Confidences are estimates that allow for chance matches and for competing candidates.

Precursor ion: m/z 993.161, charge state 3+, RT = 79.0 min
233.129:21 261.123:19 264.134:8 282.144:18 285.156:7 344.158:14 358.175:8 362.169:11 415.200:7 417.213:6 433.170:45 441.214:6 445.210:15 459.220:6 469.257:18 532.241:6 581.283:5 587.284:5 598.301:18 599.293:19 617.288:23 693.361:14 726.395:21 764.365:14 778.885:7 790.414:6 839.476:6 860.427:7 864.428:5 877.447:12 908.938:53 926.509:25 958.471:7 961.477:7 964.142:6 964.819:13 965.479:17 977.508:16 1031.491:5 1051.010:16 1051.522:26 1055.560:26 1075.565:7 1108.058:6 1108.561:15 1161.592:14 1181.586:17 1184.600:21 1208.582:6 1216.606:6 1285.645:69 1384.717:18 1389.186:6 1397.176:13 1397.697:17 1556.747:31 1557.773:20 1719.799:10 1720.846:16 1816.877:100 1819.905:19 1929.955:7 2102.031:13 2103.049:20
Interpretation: SPPYTAFLGNLPYD[Carbamidomethyl]VTEESIKEFFR
How sure: 90%
Other possibilities: -
Matched intensity: 77%; Protein's organism: Homo sapiens
Fragment ions:
y14	1816.877
y10	1285.645
y14++	908.938
internal PYD[Carbamidomethyl]	433.170
y12	1556.747
y8	1055.560
y7	926.509
b6	617.288
y5	726.395
y9	1184.600
internal PY-CO	233.129
internal PY	261.123
b6-H2O	599.293
y11	1384.717
y4	598.301
y3	469.257
b3	282.144
y15++	965.479
b21-H2O++	1181.586
y17++	1051.010
b4	445.210
b11	1161.592
b7	764.365
internal PYT-H2O	344.158
internal PYTAFL	693.361
y23++	1397.176
b8	877.447
internal PYT	362.169
y13	1719.799
internal PPY	358.175
b3-H2O	264.134
y13++	860.427
y12++	778.885
internal LGN	285.156
y15	1929.955
y24+++	964.142
y6	839.476
a4	417.213
internal PYD[Carbamidomethyl]V	532.241
y20++	1216.606
internal PPYT	459.220
b10-NH3	1031.491
y4-NH3	581.283

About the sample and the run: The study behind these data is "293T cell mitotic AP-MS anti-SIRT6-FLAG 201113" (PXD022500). The sample material stems from Homo sapiens. Sample details: strain: HEK293T; material: cells; treatment: paclitaxel (mitotic arrest); time: mitosis; medium: DMEM with 10% fetal bovine serum; extract: anti-FLAG immunoprecipitation, in-gel digest. The protein sample was treated with trypsin for digestion. Instrument used: Q Exactive HF. Fragmentation used: HCD.